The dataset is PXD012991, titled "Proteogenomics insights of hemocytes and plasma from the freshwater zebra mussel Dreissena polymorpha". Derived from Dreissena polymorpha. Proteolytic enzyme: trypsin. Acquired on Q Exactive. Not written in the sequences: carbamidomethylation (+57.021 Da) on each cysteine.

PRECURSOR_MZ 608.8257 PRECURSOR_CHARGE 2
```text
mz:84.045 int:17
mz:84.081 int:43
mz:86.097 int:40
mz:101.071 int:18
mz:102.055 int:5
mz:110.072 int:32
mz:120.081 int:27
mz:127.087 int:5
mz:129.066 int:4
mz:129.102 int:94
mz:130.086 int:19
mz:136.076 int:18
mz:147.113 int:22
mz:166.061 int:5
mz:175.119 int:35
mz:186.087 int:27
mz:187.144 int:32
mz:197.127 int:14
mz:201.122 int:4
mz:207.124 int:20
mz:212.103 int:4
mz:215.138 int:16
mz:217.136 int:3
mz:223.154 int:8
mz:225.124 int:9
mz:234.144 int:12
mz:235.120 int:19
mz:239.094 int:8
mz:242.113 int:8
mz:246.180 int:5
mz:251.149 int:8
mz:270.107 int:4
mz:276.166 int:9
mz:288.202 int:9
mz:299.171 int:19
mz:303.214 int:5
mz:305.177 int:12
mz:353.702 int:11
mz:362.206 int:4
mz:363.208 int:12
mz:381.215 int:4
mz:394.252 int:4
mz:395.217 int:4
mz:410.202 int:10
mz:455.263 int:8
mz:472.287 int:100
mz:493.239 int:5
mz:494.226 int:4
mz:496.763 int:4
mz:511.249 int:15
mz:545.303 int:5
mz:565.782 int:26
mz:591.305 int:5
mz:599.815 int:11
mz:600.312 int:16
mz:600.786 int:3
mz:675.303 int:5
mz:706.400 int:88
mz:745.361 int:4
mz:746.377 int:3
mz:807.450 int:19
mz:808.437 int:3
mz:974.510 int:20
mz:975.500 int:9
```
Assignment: [Gln->pyro-Glu]-QIGQTPHPVTR
P(correct): 99%
Modifications: cyclisation to pyroglutamate on the N-terminus | Chemical formula: C53H85N17O16 | Calculated monoisotopic mass: 1215.6360 Da | Share of listed intensity explained: 58% | Source protein: Microtubule-associated protein futsch (DPMN_103399, A0A9D4H9P8) | Position in protein: 322-332 | Organism: Dreissena polymorpha | Observed mass: 1215.637 Da | Residues whose order the peaks leave open: Q1-I2, G3-Q4, P8-V9
Interpreted peaks: 472.29 y4, 706.40 y6, 86.10 immonium L/I, 175.12 y1, 110.07 immonium H, 186.09 internal GQ, 974.51 y9-18, 207.12 internal PH-28, 235.12 internal PH, 299.17 internal IGQ, 807.45 y7, 101.07 immonium Q, 84.05 a1, 600.31 parent-17(2+), 511.25 b5, 197.13 a2, 305.18 y5(2+), 353.70 y6(2+), 599.82 parent-18(2+), 410.20 b4, 225.12 b2, 975.50 y9-17, 276.17 y2, 455.26 y4-17, 493.24 b5-18, 745.36 b7, 494.23 b5-17, 201.12 internal VT, 395.22 y7-18(2+), 496.76 y9(2+)